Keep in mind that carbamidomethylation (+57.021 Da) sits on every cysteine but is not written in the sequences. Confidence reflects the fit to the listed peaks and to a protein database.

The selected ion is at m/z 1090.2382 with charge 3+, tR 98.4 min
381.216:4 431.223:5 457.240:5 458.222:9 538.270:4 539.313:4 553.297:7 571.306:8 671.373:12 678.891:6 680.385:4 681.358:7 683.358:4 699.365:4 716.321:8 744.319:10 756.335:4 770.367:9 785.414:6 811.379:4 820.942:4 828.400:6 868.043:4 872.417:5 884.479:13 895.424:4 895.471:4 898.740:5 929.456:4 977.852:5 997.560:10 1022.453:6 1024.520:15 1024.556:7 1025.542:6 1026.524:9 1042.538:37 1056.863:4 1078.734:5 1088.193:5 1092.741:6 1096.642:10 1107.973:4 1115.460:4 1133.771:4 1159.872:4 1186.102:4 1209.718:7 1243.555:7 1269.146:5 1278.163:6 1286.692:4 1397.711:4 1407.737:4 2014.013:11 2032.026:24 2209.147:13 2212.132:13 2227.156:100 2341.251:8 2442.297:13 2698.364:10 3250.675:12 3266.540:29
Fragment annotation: y3 457.24; b4 458.22; b5-H2O 553.30; b5 571.31; y5 671.37; y11 2+ 678.89; b6-H2O 681.36; b6 699.37; y6 785.41; b7-NH3 811.38; y14-H2O 2+ 820.94; b7 828.40; y7 884.48; b8 929.46; y8 997.56; b9-H2O 1024.52; b9 1042.54; y9 1096.64; y10 1209.72; y25-NH3 2+ 1397.71; y18-NH3 2014.01; y20-H2O 2209.15; y20 2227.16; y24 2698.36
Candidate: TENLIQETLPVGSLDSNTM(+15.99)LVLVNTIYFK - 99%
Modifications: oxidation on M19 | Explained intensity: 53% | Source protein: Antithrombin-III (serpinc1, A0A8D0D527) | Position in protein: 209-237

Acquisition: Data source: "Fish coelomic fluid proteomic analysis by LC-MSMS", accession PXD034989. Protein digestion was performed with trypsin. Instrument for these spectra: timsTOF Pro.